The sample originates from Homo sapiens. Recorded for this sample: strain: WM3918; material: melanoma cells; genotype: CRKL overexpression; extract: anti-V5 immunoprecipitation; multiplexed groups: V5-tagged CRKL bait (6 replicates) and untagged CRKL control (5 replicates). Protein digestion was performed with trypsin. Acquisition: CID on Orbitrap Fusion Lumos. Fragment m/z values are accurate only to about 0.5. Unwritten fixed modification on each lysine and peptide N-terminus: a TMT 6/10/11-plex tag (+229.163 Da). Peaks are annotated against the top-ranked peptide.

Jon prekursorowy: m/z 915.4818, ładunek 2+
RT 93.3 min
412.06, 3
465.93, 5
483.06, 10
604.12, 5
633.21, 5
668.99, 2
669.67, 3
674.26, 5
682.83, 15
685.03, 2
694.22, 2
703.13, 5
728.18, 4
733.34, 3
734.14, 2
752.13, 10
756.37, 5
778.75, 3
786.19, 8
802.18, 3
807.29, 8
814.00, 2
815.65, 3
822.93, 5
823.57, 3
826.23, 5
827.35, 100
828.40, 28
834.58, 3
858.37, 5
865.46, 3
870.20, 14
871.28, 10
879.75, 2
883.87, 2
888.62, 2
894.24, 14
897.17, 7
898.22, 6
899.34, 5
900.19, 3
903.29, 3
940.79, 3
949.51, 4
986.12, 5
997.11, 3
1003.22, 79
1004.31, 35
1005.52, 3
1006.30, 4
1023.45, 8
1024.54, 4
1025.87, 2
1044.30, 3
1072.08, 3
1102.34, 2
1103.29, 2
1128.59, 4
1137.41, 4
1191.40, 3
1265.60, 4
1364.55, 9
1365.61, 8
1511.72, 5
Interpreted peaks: 465.93 -> y4, 807.29 -> y7 +NQV, 1003.22 -> y9 +PV, 1102.34 -> y10 +V, 728.18 -> b4, 827.35 -> b5 +V, 1023.45 -> b7 +PV, 1137.41 -> b8 +N, 1265.60 -> b9 +Q, 1364.55 -> b10 +V, 1511.72 -> b11 +F, 828.40 -> b5 M+1, 1004.31 -> y9 M+1, 1024.54 -> b7 M+1, 1365.61 -> b10 M+1
Putative peptide: LEQQVPVNQVFGQD [99%]
Elemental formula: C78[13C]4H129N20[15N]O26
Monoisotopic mass: 1828.9522 Da
Share of listed intensity explained: 57%
Bond coverage: 7 of 13
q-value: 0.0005
Protein: Large ribosomal subunit protein uL3 (RPL3, P39023)
Location: 201-214
Cleavage: one end was not made by the enzyme
Order taken from the database: L1-Q4, P6-V7, G12-D14